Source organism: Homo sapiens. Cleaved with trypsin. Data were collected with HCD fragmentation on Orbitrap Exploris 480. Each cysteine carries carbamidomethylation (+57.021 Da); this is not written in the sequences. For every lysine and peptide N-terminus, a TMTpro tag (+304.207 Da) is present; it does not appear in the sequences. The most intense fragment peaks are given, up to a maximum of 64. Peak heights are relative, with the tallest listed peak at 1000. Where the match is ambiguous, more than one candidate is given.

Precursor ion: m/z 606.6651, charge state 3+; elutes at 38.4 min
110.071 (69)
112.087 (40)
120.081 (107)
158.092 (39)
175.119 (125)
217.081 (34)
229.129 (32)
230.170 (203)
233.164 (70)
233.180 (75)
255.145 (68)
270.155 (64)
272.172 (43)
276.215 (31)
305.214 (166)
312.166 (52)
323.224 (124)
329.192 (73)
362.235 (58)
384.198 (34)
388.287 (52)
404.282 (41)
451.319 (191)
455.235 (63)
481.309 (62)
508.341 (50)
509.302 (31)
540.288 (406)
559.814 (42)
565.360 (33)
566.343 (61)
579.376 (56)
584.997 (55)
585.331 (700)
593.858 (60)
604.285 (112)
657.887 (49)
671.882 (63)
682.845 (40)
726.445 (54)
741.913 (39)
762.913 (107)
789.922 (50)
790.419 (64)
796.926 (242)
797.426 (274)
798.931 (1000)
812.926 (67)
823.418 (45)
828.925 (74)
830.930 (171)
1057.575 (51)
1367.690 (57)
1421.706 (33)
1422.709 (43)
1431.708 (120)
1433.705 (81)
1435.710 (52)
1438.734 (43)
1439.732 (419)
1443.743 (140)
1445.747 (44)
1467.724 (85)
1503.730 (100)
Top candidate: GFTGKDGAM[Oxidation]GPR
Estimated confidence: 99%
Calculated mass: 1816.9751 Da
Precursor error: -0.9 ppm
Matched intensity: 37%
Source protein: Collagen alpha-1(XII) chain (COL12A1, Q99715)
Protein positions: 2842-2853
Taxon: Homo sapiens
Neutral mass: 1816.973 Da
Peak annotations:
110.071 (69) = ?
112.087 (40) = R-NH3 immonium
120.081 (107) = F immonium
158.092 (39) = y1-NH3
175.119 (125) = y1
217.081 (34) = ?
229.129 (32) = ?
230.170 (203) = ?
233.164 (70) = ?
233.180 (75) = ?
255.145 (68) = y2-NH3
270.155 (64) = ?
272.172 (43) = y2
276.215 (31) = ?
305.214 (166) = intact tag
312.166 (52) = y3-NH3
323.224 (124) = ?
329.192 (73) = y3
362.235 (58) = b1
384.198 (34) = ?
388.287 (52) = ?
404.282 (41) = ?
451.319 (191) = ?
455.235 (63) = ?
481.309 (62) = a2
508.341 (50) = ?
509.302 (31) = b2
540.288 (406) = y6-CH4SO
559.814 (42) = ?
565.360 (33) = ?
566.343 (61) = ?
579.376 (56) = ?
584.997 (55) = ?
585.331 (700) = parent-CH4SO+++
593.858 (60) = ?
604.285 (112) = y6
657.887 (49) = ?
671.882 (63) = b8++
682.845 (40) = ?
726.445 (54) = ?
741.913 (39) = ?
762.913 (107) = ?
789.922 (50) = ?
790.419 (64) = ?
796.926 (242) = ?
797.426 (274) = ?
798.931 (1000) = ?
812.926 (67) = ?
823.418 (45) = ?
828.925 (74) = ?
830.930 (171) = ?
1057.575 (51) = ?
1367.690 (57) = ?
1421.706 (33) = ?
1422.709 (43) = ?
1431.708 (120) = ?
1433.705 (81) = ?
1435.710 (52) = ?
1438.734 (43) = y11-H2O
1439.732 (419) = y11-NH3
1443.743 (140) = ?
1445.747 (44) = ?
1467.724 (85) = ?
1503.730 (100) = ?